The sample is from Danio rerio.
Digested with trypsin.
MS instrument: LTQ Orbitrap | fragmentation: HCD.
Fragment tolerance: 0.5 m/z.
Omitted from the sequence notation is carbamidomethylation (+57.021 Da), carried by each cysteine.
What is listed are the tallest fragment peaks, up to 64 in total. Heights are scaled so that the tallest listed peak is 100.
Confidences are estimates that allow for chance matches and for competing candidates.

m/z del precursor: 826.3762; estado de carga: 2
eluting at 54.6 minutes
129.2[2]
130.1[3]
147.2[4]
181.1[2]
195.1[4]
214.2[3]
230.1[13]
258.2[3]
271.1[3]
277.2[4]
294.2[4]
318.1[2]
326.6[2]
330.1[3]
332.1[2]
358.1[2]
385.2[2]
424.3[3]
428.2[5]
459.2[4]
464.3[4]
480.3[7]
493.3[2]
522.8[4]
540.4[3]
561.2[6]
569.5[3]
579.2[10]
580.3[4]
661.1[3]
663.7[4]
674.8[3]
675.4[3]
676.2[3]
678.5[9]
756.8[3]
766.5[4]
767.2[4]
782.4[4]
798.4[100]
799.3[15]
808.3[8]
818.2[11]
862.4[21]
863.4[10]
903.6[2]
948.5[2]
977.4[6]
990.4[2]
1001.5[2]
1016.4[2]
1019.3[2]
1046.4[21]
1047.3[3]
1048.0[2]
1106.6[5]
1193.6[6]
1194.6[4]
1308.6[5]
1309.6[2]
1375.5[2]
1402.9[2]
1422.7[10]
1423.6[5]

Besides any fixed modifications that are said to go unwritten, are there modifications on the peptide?
No, none to report.

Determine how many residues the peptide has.
15 residues in total.

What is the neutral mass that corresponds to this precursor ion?
M = (m/z − 1.00728) × 2 = 1650.738 Da.

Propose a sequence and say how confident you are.
TQNDSEDPSVVGEFK (99%)

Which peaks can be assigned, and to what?
| m/z | ion |
|---|---|
| 147.2 | y1 |
| 294.2 | y2 |
| 480.3 | y4 |
| 579.2 | y5 |
| 678.5 | y6 |
| 862.4 | y8 |
| 977.4 | y9 |
| 1106.6 | y10 |
| 1193.6 | y11 |
| 1308.6 | y12 |
| 1422.7 | y13 |
| 230.1 | b2 |
| 459.2 | b4 |
| 129.2 | y1-H2O |
| 130.1 | y1-NH3 |
| 277.2 | y2-NH3 |
| 818.2 | precursor-NH3^2+ |
| 580.3 | y5 M+1 |
| 863.4 | y8 M+1 |
| 1194.6 | y11 M+1 |
| 1309.6 | y12 M+1 |
| 1423.6 | y13 M+1 |

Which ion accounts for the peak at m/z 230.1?
The ion b2 gives the peak at m/z 230.1; it corresponds to the first 2 residues (TQ), charge 1+.